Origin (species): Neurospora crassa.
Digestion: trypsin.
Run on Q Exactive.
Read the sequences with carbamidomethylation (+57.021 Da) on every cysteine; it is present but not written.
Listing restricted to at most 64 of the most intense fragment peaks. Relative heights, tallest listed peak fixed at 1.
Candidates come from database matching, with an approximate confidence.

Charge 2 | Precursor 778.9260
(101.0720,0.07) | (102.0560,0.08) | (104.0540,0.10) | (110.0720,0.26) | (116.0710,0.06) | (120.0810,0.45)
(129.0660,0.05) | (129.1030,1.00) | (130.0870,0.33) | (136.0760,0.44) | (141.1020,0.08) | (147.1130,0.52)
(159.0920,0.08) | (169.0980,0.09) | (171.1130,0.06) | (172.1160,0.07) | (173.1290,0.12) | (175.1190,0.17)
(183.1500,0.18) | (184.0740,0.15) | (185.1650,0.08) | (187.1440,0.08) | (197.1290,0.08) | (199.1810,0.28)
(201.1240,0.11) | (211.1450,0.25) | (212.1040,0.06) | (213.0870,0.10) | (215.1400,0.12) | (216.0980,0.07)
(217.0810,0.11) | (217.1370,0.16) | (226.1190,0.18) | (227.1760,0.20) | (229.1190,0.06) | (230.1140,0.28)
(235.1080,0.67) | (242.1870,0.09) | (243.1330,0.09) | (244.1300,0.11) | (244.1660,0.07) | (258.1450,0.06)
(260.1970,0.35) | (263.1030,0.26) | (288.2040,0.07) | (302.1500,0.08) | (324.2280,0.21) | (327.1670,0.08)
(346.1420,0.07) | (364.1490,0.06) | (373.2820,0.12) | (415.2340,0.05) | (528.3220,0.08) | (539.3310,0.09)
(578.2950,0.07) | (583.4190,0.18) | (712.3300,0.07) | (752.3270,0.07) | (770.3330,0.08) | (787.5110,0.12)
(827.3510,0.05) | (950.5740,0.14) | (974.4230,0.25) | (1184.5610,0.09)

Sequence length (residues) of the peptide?
It contains 13 residues.

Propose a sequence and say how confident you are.
DFTDKYGFPIIIK
Match probability: 99%

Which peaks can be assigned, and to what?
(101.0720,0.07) unknown | (102.0560,0.08) unknown | (104.0540,0.10) unknown | (110.0720,0.26) unknown | (116.0710,0.06) unknown | (120.0810,0.45) imm. F
(129.0660,0.05) unknown | (129.1030,1.00) y1-H2O | (130.0870,0.33) y1-NH3 | (136.0760,0.44) imm. Y | (141.1020,0.08) unknown | (147.1130,0.52) y1
(159.0920,0.08) unknown | (169.0980,0.09) unknown | (171.1130,0.06) unknown | (172.1160,0.07) unknown | (173.1290,0.12) unknown | (175.1190,0.17) unknown
(183.1500,0.18) internal PI-CO | (184.0740,0.15) unknown | (185.1650,0.08) unknown | (187.1440,0.08) unknown | (197.1290,0.08) unknown | (199.1810,0.28) internal II-CO
(201.1240,0.11) unknown | (211.1450,0.25) internal PI | (212.1040,0.06) unknown | (213.0870,0.10) unknown | (215.1400,0.12) unknown | (216.0980,0.07) unknown
(217.0810,0.11) internal TD | (217.1370,0.16) unknown | (226.1190,0.18) unknown | (227.1760,0.20) internal II | (229.1190,0.06) unknown | (230.1140,0.28) unknown
(235.1080,0.67) a2 | (242.1870,0.09) y2-H2O | (243.1330,0.09) unknown | (244.1300,0.11) internal DK | (244.1660,0.07) unknown | (258.1450,0.06) unknown
(260.1970,0.35) y2 | (263.1030,0.26) b2 | (288.2040,0.07) unknown | (302.1500,0.08) internal GFP | (324.2280,0.21) internal PII | (327.1670,0.08) unknown
(346.1420,0.07) b3-H2O | (364.1490,0.06) b3 | (373.2820,0.12) y3 | (415.2340,0.05) internal GFPI | (528.3220,0.08) unknown | (539.3310,0.09) unknown
(578.2950,0.07) unknown | (583.4190,0.18) y5 | (712.3300,0.07) unknown | (752.3270,0.07) b6-H2O | (770.3330,0.08) b6 | (787.5110,0.12) y7
(827.3510,0.05) b7 | (950.5740,0.14) y8 | (974.4230,0.25) b8 | (1184.5610,0.09) b10

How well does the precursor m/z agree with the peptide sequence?
We calculate m/z 778.9216, so the error is +5.7 ppm.

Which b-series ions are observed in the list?
b2, b3, b6, b7, b8 and b10.

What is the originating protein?
Pyruvate carboxylase (suc, Q7SHV6), residues 185 to 197.

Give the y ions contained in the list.
y1, y2, y3, y5, y7 and y8.